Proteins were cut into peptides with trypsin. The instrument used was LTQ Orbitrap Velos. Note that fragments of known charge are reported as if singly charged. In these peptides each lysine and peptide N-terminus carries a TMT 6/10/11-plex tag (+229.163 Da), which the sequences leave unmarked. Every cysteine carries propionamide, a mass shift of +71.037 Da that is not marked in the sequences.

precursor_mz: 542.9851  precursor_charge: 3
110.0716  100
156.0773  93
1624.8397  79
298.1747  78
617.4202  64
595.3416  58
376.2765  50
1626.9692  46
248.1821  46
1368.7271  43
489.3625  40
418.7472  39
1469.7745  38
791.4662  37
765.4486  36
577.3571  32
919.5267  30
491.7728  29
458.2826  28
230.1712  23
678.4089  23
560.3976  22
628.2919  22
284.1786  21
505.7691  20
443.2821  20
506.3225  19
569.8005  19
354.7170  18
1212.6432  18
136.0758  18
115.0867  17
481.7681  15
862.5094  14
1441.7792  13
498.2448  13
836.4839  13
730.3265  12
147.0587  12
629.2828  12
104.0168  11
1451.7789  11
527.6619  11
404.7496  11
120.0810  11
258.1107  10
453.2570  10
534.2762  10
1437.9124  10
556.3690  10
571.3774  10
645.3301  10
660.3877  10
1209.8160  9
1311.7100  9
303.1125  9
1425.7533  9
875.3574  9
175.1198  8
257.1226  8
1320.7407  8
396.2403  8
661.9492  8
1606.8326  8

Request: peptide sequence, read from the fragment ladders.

Precursor m/z 542.9851 at 3+ works out to 1625.933 Da neutral mass.

y ions: C-terminus first, starting mass water plus a proton (19.018):
y1 376.2765: +357.2587 = K(+229.16)
y2 489.3625: +113.0860 = L/I
y3 560.3976: +71.0351 = A
y4 617.4202: +57.0226 = G
y5 791.4662: +174.0460 = C(+71.04)
y6 862.5094: +71.0432 = A
y7 919.5267: +57.0173 = G
From the last y ion to the intact peptide (MH+): 707.41 = unidentified residues

b ladder as read from the N-terminus, with a proton (1.007) as the base:
b2 458.2826: +457.2753 = a gap that may be D + L/I, or E + V, or M + P, after taking off the terminal +229.16 (this step gives no order)
b3 595.3416: +137.0590 = H
b5 765.4486: +170.1070 = a gap that may be A + V, or G + L/I (this step gives no order)
b6 836.4839: +71.0353 = A

The complement of y 919.5267 lies 113.08 from b 595.3416: L/I

Together the steps give <457.2753>HLGACGALK, with each open stretch written as its mass. Leu and Ile weigh the same, so both are written L.

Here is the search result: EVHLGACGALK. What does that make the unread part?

- [TMT6plex]-EV: calculated 457.274, observed 457.2753
Calculated mass 1625.933 Da; observed 1625.933 Da.

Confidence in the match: confident
Annotation:
immonium H: 110.0716
cleaved tag: 230.1712
b3(2+): 298.1747
int GAC: 303.1125
b4(2+): 354.7170
y1: 376.2765
y5(2+): 396.2403
b6(2+): 418.7472
b2: 458.2826
y2: 489.3625
b7(2+): 505.7691
b8(2+): 534.2762
y3: 560.3976
b9(2+): 569.8005
b3: 595.3416
y4: 617.4202
b5: 765.4486
y5: 791.4662
b6: 836.4839
y6: 862.5094
y7: 919.5267